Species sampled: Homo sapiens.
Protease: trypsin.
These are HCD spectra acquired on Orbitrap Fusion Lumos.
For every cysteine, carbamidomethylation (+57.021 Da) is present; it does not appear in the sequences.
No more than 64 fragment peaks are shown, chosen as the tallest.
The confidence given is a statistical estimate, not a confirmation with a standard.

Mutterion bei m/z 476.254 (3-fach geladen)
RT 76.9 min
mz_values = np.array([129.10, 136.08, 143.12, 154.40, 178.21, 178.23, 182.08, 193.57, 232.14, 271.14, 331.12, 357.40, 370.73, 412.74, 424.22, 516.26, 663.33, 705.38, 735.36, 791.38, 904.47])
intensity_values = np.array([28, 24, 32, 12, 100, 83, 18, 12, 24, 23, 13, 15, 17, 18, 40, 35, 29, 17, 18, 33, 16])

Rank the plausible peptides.
DRPFFAGLVK(gg)Y - firm, 99%

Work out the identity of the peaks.
y1 = 182.08; y2 = 424.22; b4 = 516.26; b5 = 663.33; b7 = 791.38; b8 = 904.47; imm(Y) = 136.08